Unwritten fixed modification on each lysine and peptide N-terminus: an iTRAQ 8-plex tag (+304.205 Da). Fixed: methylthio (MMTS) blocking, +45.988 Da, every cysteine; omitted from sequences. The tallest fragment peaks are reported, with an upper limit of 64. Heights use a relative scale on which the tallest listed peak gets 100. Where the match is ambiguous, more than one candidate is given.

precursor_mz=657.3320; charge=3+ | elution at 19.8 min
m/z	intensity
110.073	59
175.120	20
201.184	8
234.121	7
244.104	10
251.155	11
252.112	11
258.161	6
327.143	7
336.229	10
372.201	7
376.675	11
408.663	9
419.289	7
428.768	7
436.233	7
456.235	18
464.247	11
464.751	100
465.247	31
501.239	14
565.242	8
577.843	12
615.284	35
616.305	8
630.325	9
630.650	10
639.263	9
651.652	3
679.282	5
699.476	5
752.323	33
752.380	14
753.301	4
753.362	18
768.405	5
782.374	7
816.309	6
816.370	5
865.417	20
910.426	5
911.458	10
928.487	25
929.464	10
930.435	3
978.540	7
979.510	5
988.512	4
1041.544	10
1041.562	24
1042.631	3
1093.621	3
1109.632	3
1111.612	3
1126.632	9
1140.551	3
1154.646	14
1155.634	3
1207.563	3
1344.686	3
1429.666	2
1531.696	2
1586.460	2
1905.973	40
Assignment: RTHNDIIHNENM[Oxidation]R
Match probability: 0.90
Also possible: nothing close
Modified residues: oxidation on M12; Monoisotopic mass: 1968.9855 Da; Share of listed intensity explained: 45%; Bonds covered: 6 of 12; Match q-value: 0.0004; Taxon: Homo sapiens; Stretches of unproven order: R1-D5, E10-M12
Annotation: 175.120 y_1, 565.242 y_4, 679.282 y_5, 928.487 b_5, 464.751 b_5²⁺, 1041.562 b_6, 1154.646 b_7, 577.843 b_7²⁺, 372.201 y_3-CH4SO, 501.239 y_4-CH4SO, 615.284 y_5-CH4SO, 911.458 b_5-NH3, 456.235 b_5-NH3²⁺, 651.652 parent-NH3³⁺, 110.073 imm H

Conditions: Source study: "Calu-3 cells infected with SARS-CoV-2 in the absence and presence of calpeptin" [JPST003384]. The sample was sourced from Homo sapiens. Sample details: strain: Calu-3; material: cells. Proteins were proteolysed with trypsin. MS used: TripleTOF 5600.